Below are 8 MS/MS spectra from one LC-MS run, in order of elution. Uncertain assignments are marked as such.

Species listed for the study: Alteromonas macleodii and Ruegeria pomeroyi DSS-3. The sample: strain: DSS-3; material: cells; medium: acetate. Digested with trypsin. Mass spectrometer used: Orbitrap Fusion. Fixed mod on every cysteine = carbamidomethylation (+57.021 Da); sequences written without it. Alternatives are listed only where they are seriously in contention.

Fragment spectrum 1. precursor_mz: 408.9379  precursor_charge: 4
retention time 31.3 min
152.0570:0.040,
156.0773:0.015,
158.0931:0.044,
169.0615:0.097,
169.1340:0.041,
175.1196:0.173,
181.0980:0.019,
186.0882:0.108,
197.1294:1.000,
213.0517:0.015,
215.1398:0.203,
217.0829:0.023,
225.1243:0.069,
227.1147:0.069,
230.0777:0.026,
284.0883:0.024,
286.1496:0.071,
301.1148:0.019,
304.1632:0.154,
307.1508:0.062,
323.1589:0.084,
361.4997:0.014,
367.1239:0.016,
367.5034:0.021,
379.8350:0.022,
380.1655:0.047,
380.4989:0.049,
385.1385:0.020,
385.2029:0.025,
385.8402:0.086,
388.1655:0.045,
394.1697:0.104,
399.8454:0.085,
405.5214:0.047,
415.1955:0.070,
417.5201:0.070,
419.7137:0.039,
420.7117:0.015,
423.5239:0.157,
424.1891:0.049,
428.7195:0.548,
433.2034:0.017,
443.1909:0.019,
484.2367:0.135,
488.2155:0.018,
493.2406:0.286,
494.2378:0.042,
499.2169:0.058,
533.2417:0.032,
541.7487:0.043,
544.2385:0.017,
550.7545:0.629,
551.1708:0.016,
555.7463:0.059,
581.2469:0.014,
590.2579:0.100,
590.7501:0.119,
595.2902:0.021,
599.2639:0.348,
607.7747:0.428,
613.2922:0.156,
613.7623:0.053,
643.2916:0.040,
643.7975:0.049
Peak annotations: none
Peptide call: no confident match

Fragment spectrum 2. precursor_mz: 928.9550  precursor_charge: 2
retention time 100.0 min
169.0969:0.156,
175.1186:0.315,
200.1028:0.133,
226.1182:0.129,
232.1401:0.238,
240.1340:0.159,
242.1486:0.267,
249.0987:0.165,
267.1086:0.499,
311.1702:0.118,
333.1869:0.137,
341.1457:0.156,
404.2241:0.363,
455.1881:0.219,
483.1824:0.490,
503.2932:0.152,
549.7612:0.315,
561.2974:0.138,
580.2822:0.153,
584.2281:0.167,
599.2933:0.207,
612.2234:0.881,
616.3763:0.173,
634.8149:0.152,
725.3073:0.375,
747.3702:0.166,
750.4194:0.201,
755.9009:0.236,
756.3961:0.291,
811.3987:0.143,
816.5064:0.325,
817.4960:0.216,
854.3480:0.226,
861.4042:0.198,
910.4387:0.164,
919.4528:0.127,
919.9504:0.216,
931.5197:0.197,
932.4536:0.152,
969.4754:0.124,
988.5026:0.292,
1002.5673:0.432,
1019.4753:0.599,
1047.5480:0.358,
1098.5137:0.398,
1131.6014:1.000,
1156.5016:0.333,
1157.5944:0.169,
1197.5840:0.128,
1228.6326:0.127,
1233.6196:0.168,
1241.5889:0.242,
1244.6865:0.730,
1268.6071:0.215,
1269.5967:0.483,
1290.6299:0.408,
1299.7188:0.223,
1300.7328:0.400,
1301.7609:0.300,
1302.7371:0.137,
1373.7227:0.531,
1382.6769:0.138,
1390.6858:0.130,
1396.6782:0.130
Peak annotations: none
Peptide call: not identified
Seems to contain ions of: DTEHEIEADTVLVATGR (2+), giving 175.1186 (y1), 232.1401 (y2), 333.1869 (y3), 404.2241 (y4), 483.1824 (b4), 503.2932 (y5), 612.2234 (b5), 616.3763 (y6), 725.3073 (b6), 854.3480 (b7), 931.5197 (y9), 1131.6014 (y11), 1244.6865 (y12), 1373.7227 (y13)

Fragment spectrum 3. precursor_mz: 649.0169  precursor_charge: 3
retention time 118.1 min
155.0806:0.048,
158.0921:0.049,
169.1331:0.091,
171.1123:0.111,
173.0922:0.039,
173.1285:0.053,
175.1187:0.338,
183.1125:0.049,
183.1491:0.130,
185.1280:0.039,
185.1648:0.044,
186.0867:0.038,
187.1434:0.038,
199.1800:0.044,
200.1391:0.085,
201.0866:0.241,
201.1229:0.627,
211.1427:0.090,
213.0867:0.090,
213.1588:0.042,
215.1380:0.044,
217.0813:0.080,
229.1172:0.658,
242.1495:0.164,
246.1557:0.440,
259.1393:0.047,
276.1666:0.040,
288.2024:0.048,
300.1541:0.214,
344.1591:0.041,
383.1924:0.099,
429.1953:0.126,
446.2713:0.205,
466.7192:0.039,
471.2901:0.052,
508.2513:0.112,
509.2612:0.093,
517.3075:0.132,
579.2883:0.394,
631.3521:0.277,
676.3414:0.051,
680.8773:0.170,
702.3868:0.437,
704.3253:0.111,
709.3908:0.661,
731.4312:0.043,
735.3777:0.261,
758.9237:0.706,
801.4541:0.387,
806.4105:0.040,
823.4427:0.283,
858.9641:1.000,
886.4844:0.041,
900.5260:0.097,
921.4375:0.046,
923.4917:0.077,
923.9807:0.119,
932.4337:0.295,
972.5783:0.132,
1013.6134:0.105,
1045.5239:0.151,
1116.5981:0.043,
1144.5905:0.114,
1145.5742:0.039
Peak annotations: none
Peptide call: unassigned

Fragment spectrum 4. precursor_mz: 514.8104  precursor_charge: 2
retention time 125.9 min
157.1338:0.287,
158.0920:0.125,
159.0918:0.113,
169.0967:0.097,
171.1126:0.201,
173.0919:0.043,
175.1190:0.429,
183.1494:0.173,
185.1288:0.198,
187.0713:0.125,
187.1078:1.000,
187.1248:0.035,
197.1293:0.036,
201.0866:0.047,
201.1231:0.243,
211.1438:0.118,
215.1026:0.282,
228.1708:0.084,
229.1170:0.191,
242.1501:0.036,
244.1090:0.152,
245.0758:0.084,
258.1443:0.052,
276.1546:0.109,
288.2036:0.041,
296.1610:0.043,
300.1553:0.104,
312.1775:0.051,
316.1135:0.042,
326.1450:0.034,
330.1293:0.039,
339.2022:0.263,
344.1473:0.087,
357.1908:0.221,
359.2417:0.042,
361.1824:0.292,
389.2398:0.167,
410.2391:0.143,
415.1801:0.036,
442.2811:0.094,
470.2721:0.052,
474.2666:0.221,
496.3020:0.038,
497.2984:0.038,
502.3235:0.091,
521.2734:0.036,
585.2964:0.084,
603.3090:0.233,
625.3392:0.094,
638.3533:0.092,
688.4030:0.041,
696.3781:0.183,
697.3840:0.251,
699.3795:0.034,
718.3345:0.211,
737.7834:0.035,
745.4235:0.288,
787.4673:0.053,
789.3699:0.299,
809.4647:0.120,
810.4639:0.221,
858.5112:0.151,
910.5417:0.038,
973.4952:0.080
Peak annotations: 745.4235 (y6), 171.1126 (b2), 389.2398 (y3), 858.5112 (y7), 159.0918 (immonium W), 276.1546 (y2), 502.3235 (y4), 258.1443 (y2-H2O), 688.4030 (y5)
Peptide call: GILGWILEK, strong, 90%
Theoretical neutral mass: 1027.6066 Da
Matched intensity: 14%
Probably co-isolated: VEPLQALADELGER (3+), giving 175.1190 (y1), 229.1170 (b2), 361.1824 (y3), 474.2666 (y4), 603.3090 (y5), 638.3533 (b6), 718.3345 (y6), 789.3699 (y7), 973.4952 (y9)

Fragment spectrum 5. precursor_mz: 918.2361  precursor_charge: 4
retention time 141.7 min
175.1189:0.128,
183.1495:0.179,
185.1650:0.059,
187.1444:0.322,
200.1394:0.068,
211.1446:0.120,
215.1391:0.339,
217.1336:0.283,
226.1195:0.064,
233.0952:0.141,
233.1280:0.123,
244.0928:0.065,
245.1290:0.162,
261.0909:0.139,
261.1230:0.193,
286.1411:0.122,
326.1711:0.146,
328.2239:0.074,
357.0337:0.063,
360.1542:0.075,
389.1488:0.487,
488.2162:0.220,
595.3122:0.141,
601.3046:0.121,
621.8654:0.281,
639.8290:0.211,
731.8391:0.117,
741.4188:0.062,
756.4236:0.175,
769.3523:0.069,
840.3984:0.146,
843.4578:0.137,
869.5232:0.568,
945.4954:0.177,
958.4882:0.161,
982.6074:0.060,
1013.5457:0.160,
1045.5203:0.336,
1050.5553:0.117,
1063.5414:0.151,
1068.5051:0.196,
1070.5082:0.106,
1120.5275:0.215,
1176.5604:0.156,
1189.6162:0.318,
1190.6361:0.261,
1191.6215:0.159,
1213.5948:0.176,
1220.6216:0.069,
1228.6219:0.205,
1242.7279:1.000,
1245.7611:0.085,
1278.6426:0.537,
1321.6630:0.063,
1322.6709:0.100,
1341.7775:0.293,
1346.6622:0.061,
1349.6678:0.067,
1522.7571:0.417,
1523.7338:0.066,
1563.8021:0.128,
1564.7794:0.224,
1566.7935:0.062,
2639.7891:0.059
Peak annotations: none
Peptide call: unidentified

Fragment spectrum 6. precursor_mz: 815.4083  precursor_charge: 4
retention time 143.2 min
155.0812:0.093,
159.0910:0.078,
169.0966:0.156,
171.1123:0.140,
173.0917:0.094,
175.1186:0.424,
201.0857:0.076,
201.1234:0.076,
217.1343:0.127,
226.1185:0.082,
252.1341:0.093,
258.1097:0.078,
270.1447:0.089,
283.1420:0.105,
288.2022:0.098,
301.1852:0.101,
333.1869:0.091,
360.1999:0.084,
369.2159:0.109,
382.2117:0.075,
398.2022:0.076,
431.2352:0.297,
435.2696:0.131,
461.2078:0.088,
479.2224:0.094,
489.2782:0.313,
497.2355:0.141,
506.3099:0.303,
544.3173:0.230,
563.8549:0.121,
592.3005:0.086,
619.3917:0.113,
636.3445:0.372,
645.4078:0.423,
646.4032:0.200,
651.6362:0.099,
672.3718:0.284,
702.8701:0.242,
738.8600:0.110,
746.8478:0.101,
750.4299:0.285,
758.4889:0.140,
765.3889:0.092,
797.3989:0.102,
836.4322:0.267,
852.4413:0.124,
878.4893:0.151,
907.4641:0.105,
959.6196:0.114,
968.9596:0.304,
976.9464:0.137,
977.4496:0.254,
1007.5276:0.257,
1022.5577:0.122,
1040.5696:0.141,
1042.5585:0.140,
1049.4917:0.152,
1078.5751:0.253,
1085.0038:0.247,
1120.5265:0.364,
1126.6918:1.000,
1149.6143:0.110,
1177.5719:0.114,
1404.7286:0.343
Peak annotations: none
Peptide call: unassigned
Seems to contain ions of: LSTAAAQGQLTPASAAEQMLAFLR (3+), giving 175.1186 (y1), 201.1234 (b2), 288.2022 (y2), 435.2696 (y3), 506.3099 (y4), 619.3917 (y5), 750.4299 (y6), 878.4893 (y7), 1007.5276 (y8), 1042.5585 (b11), 1078.5751 (y9), 1149.6143 (y10), 1404.7286 (y13)

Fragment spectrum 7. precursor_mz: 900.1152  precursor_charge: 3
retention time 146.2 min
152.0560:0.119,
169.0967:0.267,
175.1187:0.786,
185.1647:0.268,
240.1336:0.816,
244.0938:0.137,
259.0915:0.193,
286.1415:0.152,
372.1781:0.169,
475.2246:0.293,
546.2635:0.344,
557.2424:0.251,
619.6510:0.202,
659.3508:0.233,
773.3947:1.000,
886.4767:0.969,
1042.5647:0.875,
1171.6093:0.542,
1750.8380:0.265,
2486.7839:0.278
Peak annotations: none
Peptide call: not identified

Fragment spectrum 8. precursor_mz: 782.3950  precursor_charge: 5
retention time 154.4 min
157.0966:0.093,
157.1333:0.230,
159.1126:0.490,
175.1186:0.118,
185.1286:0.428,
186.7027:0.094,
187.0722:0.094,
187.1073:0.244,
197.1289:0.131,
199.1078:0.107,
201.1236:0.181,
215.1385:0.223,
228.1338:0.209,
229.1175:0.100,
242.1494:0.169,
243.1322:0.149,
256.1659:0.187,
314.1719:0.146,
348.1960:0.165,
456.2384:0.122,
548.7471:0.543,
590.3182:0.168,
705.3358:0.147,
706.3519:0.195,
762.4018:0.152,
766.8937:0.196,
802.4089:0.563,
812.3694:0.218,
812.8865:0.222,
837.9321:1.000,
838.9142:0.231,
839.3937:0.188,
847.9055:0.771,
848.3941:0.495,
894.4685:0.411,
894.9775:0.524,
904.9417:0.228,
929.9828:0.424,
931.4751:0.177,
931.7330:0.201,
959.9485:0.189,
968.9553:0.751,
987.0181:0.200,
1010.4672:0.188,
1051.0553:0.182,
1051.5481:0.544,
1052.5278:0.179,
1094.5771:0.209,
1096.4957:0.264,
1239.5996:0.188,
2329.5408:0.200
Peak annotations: none
Peptide call: unassigned